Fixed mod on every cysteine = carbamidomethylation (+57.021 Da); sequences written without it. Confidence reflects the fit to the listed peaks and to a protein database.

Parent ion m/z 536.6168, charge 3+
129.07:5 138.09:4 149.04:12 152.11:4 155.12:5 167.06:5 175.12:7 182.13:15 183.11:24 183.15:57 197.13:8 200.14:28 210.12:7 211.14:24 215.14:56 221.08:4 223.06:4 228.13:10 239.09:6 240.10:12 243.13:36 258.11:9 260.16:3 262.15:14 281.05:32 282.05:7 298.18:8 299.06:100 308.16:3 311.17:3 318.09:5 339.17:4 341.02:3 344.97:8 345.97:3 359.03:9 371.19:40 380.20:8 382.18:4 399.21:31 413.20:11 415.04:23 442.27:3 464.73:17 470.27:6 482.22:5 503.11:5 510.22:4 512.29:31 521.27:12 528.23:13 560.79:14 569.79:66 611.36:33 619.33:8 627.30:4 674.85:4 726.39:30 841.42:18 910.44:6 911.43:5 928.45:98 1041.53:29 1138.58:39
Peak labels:
| m/z | ion |
|---|---|
| 175.12 | y1 +R |
| 262.15 | y2 +S |
| 399.21 | y3 +H |
| 512.29 | y4 +I |
| 611.36 | y5 +V |
| 726.39 | y6 +D |
| 841.42 | y7 +D |
| 928.45 | y8 +S |
| 464.73 | y8++ |
| 1041.53 | y9 +L |
| 521.27 | y9++ |
| 1138.58 | y10 +P |
| 569.79 | y10++ |
| 619.33 | y11++ +V |
| 243.13 | b2 +LQ[Deamidated] |
| 371.19 | b3 +Q |
| 382.18 | y3-NH3 |
| 910.44 | y8-H2O |
| 560.79 | y10-H2O++ |
| 674.85 | y12-NH3++ |
| 215.14 | a2 |
| 183.15 | internal PL-CO |
| 197.13 | internal VP |
| 200.14 | internal QV-CO |
| 211.14 | internal PL |
| 228.13 | internal QV |
| 258.11 | internal Q[Deamidated]Q |
| 298.18 | internal PLS |
| 318.09 | internal SDD |
| 413.20 | internal PLSD |
| 528.23 | internal PLSDD |
| 627.30 | internal PLSDDV |
Interpretation: LQ[Deamidated]QVPLSDDVIHSR
Match confidence: confident
Chemical formula: C69H114N20O24; Calculated monoisotopic mass: 1606.8315 Da; Matched intensity: 69%; Protein match: Protein FAM200C (FAM200C, Q8IZ13); Location: 136-149; Neutral mass: 1606.829 Da

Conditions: The biological material was derived from Homo sapiens. Digestion protease: trypsin. The method of fragmentation was HCD.